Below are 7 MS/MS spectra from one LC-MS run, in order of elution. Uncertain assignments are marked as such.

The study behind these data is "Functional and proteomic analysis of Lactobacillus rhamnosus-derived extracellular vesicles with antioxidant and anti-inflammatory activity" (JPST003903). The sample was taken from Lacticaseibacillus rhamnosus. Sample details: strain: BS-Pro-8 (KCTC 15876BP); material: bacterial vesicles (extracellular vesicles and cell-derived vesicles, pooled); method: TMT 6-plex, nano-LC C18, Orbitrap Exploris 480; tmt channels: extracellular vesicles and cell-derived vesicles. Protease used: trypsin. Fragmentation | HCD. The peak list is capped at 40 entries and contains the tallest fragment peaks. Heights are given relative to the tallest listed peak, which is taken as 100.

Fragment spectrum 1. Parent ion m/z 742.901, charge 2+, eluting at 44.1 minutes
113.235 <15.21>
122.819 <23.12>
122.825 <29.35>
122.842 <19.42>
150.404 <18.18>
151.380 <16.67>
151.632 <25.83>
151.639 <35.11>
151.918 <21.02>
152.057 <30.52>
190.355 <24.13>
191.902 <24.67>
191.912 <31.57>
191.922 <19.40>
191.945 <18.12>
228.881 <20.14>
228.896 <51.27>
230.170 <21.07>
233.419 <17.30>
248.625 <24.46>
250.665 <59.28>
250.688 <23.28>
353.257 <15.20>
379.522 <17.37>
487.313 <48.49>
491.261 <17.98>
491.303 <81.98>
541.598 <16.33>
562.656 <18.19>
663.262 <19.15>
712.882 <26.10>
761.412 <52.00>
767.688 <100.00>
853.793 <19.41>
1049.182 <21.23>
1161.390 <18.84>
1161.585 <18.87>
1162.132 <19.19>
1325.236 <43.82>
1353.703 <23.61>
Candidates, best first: unassigned

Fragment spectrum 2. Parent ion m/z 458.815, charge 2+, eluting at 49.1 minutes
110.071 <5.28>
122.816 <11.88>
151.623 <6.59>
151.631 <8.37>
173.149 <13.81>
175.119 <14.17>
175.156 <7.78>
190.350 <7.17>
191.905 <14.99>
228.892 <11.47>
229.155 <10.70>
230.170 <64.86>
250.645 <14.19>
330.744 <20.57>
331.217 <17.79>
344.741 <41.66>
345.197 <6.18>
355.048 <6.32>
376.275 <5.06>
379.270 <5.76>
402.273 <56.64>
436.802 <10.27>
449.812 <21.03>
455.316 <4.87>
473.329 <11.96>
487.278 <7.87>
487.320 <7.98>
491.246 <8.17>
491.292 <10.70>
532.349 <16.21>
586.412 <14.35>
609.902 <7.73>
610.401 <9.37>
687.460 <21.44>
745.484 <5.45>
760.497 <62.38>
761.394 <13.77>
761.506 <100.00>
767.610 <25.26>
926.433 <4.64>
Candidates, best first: unidentified

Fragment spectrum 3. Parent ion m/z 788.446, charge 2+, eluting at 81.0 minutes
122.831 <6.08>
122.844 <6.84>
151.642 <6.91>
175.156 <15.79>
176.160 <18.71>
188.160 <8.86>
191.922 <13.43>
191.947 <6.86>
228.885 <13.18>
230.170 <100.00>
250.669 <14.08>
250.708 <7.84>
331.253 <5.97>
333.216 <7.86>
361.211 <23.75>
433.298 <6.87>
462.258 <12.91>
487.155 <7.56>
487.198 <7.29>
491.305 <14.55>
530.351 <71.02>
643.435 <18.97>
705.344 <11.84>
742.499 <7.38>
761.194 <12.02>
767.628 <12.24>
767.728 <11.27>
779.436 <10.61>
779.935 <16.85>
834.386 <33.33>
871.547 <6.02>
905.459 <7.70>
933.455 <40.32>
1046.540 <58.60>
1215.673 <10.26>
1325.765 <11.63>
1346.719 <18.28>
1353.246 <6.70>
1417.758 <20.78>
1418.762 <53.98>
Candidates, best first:
#1 [+229.1629]-MTQDPEK[+229.1629]IR	30%
#2 none of these	70%
Peak labels:
  230.170 intact tag
  361.211 b(1)
  779.935 precursor-NH3²⁺
  462.258 b(2)
  705.344 b(4)
  779.436 precursor-H2O²⁺
  333.216 a(1)
  871.547 y(5)

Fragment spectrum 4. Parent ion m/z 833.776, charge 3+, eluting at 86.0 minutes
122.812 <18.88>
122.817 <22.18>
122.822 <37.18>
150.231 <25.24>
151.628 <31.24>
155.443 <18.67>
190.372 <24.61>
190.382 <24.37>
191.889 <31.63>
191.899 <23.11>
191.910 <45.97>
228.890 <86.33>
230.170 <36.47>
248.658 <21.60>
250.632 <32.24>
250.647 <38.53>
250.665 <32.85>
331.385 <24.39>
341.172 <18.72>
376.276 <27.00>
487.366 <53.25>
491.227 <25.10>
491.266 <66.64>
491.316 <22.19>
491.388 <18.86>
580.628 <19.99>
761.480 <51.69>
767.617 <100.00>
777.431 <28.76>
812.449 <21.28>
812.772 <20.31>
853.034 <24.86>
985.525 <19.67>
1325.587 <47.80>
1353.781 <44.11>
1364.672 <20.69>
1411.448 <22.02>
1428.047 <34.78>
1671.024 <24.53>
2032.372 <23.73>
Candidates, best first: no peptide assigned

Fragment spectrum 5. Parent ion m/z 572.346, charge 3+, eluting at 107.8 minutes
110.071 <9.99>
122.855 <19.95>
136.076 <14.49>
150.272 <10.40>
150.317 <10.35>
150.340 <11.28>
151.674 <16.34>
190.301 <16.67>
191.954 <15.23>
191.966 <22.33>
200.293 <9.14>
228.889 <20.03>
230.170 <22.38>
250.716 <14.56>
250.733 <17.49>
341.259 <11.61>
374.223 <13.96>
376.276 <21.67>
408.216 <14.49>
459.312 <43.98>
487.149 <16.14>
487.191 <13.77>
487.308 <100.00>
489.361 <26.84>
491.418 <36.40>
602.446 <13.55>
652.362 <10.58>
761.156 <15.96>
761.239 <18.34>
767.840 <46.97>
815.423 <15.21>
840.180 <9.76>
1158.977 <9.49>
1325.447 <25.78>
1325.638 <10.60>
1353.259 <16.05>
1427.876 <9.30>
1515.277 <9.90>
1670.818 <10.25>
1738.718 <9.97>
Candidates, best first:
#1 [+229.1629]-HGVEYLGQLIK[+229.1629]	80%
#2 none of these	20%
Peak labels:
  489.361 y(2)
  230.170 intact tag
  376.276 y(1)
  815.423 b(5)
  136.076 imm Y
  408.216 b(5)²⁺
  602.446 y(3)
  652.362 b(4)
  110.071 imm H

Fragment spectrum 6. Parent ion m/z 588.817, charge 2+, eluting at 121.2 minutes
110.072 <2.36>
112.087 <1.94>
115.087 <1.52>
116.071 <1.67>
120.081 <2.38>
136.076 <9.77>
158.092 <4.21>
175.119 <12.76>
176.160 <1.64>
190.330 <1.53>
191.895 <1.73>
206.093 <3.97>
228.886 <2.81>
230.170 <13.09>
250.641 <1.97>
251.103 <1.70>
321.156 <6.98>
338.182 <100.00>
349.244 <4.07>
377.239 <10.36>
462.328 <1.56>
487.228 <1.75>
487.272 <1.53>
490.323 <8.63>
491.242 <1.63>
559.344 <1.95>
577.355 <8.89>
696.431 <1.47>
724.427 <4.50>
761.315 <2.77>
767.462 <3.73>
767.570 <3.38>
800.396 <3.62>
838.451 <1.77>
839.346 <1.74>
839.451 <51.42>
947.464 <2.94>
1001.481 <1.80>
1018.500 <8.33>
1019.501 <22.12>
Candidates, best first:
#1 [+229.1629]-FLSFDYR	85%
#2 none of these	15%
Peak labels:
  338.182 y(2)
  839.451 b(5)
  230.170 intact tag
  175.119 y(1)
  377.239 b(1)
  136.076 imm Y
  577.355 b(3)
  490.323 b(2)
  321.156 y(2)-NH3
  724.427 b(4)
  158.092 y(1)-NH3
  349.244 a(1)
  800.396 y(6)
  120.081 imm F
  559.344 b(3)-H2O
  112.087 imm R-NH3
  462.328 a(2)
  696.431 a(4)

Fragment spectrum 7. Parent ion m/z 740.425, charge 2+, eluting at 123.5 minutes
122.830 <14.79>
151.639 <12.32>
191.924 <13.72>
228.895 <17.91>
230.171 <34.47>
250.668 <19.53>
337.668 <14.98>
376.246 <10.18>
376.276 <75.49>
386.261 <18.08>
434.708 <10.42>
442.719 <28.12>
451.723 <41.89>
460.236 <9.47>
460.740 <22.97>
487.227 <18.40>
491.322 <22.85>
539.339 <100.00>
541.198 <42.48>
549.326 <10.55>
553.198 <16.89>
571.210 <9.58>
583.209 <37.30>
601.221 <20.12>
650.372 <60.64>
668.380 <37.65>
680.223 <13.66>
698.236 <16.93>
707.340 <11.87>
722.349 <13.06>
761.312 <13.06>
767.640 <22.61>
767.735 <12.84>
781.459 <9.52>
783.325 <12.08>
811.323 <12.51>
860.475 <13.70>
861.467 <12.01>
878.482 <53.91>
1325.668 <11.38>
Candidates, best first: none found